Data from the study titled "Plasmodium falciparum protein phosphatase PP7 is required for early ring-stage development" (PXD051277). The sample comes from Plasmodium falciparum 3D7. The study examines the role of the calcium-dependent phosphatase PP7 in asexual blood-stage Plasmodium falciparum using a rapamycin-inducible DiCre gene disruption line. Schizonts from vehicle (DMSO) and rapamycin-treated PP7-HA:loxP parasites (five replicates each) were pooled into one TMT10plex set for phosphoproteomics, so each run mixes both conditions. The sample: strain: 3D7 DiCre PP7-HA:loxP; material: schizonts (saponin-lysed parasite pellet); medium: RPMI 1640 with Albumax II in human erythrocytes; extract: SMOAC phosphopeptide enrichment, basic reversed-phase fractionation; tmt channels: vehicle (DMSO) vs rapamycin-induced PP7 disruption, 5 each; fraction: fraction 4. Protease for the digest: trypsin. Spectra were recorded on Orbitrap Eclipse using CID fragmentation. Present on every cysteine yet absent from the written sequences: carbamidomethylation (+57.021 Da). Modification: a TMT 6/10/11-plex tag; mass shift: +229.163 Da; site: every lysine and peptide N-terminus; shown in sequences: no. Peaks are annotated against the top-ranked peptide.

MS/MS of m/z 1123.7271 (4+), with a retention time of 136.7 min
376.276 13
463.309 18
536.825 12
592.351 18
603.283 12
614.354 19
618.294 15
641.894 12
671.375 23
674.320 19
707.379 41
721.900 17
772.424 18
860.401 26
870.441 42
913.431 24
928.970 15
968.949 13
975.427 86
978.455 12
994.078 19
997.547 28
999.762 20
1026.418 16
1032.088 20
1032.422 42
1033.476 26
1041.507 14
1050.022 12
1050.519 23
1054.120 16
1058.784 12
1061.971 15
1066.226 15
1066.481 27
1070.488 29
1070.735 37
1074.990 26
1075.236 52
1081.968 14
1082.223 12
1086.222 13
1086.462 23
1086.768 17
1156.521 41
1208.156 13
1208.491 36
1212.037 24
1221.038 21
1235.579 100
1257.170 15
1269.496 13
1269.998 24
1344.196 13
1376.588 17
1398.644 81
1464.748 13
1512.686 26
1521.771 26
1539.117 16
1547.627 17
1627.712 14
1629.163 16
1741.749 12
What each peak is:
376.276: y1
463.309: y2
592.351: y3
603.283: b3
614.354: y6++
671.375: y7++
674.320: b4
707.379: y4
721.900: y8++
772.424: y9++
860.401: b5
870.441: y5
913.431: y11++
928.970: y12-H3PO4++
968.949: y12-H2O++
975.427: b6
994.078: y20+++
1032.088: y21+++
1032.422: y21+++ 13C
1033.476: y13-NH3++
1050.022: y14-H3PO4++
1050.519: y14-H3PO4++ 13C
1156.521: y15++
1212.037: y16-H2O++
1221.038: y16++
1235.579: b8
1398.644: b9
1512.686: b10
1539.117: y21-NH3++
1547.627: y21++
1627.712: b11
1629.163: y22++
1741.749: b12
Best hit: EEDAWDFLYNDNT(ph)EEDNQES(ph)DTTNKYDESK (0.95)
Theoretical neutral mass: 4490.8721 Da; Intensity explained: 60%; Bond coverage: 21 of 29; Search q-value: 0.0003; From protein: U4/U6.U5 tri-snRNP-associated protein 1, putative (PF3D7_0323700, O97303); Observed mass: 4490.879 Da